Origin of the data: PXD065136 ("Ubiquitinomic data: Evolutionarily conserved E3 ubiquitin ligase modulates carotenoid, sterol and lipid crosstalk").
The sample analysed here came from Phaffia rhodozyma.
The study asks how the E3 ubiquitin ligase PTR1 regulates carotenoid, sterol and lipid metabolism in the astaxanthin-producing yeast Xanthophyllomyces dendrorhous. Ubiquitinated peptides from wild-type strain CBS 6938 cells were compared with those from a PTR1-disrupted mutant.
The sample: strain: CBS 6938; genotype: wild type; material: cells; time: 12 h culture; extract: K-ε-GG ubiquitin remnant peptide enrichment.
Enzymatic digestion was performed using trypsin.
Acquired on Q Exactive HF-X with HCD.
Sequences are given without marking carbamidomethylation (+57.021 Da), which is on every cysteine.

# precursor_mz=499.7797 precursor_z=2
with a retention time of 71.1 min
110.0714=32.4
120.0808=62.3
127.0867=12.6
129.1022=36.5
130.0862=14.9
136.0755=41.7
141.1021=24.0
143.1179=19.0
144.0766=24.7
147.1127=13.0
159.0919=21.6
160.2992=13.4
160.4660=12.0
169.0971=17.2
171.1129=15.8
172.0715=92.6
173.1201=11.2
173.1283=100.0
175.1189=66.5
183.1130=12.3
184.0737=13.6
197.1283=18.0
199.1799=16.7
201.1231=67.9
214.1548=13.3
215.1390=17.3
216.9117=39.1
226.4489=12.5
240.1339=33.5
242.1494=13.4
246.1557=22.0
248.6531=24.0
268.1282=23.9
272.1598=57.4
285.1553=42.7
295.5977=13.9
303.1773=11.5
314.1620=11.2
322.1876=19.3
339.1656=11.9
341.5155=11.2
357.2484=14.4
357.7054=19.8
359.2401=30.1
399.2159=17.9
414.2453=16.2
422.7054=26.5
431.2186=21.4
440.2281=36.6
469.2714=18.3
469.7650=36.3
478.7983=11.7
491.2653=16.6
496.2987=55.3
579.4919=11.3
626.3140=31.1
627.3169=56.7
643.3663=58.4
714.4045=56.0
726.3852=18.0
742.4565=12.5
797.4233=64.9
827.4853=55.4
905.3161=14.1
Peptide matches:
1) [+43.0058]-QLAFHLAR, probability 85%
Modifications: carbamylation on the N-terminus; Elemental formula: C45H71N15O11; Theoretical neutral mass: 997.5457 Da; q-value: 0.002; Species: Phaffia rhodozyma; Neutral mass: 997.545 Da
Peak labels:
110.07,H immonium
120.08,F immonium
144.08,a_1
172.07,b_1
175.12,y_1
246.16,y_2
248.65,y_4 2+
268.13,b_2-NH3
285.16,b_2
322.19,y_5 2+
339.17,b_3-NH3
357.71,y_6 2+
359.24,y_3
414.25,y_7 2+
491.27,precursor-NH3 2+
496.30,y_4
643.37,y_5
714.40,y_6
827.49,y_7